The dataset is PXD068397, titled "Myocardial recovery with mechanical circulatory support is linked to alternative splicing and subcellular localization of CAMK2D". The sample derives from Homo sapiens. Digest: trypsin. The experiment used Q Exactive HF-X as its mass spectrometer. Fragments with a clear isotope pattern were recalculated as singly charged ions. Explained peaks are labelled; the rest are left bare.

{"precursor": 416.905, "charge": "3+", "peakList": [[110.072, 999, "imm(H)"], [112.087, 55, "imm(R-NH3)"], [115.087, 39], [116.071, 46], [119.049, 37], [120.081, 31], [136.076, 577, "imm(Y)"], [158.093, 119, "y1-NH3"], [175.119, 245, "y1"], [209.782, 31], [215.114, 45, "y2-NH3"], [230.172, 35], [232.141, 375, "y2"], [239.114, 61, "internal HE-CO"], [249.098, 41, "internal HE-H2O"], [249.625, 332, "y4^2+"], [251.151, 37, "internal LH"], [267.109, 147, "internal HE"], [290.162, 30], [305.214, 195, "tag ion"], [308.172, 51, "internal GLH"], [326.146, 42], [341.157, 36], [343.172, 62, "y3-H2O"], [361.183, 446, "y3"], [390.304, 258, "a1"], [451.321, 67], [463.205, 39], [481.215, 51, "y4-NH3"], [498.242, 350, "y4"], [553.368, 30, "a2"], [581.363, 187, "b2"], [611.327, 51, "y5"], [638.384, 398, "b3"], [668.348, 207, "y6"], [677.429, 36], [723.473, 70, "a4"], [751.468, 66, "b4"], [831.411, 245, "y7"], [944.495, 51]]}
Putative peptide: [+304.2071]-LYGLHEGR (secure, 99%)
Formula: C50[13C]7H90N14[15N]2O15 | Theoretical neutral mass: 1247.6947 Da | Matched intensity: 92% | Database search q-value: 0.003 | From protein: Tenascin-X (TNXB, P22105) | Protein's organism: Homo sapiens | Measured neutral mass: 1247.693 Da | Termini: one end was not made by the enzyme | Residues whose order the peaks leave open: none